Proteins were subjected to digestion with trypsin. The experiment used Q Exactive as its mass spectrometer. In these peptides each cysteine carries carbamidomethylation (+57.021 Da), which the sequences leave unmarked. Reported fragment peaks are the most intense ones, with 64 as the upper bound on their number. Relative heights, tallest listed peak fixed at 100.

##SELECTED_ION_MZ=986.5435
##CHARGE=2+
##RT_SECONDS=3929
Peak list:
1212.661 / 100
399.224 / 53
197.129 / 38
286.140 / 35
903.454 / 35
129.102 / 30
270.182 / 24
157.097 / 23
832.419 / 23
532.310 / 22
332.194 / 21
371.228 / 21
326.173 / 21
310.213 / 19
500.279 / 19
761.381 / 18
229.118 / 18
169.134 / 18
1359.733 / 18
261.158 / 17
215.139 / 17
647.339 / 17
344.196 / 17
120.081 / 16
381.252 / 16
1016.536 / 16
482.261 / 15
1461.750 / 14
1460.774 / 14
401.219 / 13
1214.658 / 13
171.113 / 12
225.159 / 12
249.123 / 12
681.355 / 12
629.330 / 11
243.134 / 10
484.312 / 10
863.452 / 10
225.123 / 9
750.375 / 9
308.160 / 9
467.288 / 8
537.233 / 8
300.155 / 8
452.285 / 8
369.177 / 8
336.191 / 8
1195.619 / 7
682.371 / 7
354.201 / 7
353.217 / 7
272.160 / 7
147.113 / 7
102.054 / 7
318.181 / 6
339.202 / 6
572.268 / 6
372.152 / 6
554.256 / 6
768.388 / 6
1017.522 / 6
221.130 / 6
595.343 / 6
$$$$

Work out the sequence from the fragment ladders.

A precursor at m/z 986.5435 with charge 2+ means a neutral mass of 1971.072 Da.

The y series is read from the C-terminus and starts from water plus a proton (19.018):
y1 147.113: +128.095 = K
y2 261.158: +114.045 = N
y3 332.194: +71.036 = A
y5 532.310: +200.116 = a gap consistent with L/I + S, or T + V
y6 647.339: +115.029 = D
y7 761.381: +114.042 = N
y8 832.419: +71.038 = A
y9 903.454: +71.035 = A
y10 1016.536: +113.082 = L/I
y12 1212.661: +196.125 = a gap consistent with P + V
y13 1359.733: +147.072 = F
y14 1460.774: +101.041 = T
Step from the final y ion to the whole peptide (MH+): 511.31 = residues not identified by this step

Here is the b series, read from the N-terminus and starting from a proton (1.007):
b2 171.113: +170.106 = a gap consistent with A + V, or G + L/I
b3 270.182: +99.069 = V
b4 399.224: +129.042 = E

b 399.224 plus y 1460.774 differs from the neutral mass plus two protons by 113.09 = L/I

Partial sequence: <170.106>VELTF<196.125>LAAND<200.116>ANK. L is written for L/I.

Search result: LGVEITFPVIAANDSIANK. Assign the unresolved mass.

The gap of 170.106 is LG, calculated 170.106.
The gap of 196.125 is PV, calculated 196.121.
The gap of 200.116 is SI, calculated 200.116.
The peptide's calculated mass is 1971.068 Da.

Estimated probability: 99%
Ion assignments:
1212.661  y12
399.224  b4
197.129  internal-PV
286.140  internal-GVE
903.454  y9
129.102  y1-H2O
270.182  b3
157.097  internal-GV
832.419  y8
532.310  y5
332.194  y3
371.228  a4
310.213  internal-PVI
761.381  y7
229.118  internal-VE
169.134  internal-PV-CO
1359.733  y13
261.158  y2
215.139  internal-IT
647.339  y6
344.196  internal-FPV
120.081  immonium F
381.252  internal-PVIA
1016.536  y10
1460.774  y14
171.113  b2
249.123  internal-TF
629.330  y6-H2O
243.134  internal-EI
225.123  internal-EI-H2O
452.285  internal-PVIAA
272.160  internal-SIA
147.113  y1
102.054  immonium E
372.152  internal-AAND
221.130  internal-TF-CO
595.343  b6-H2O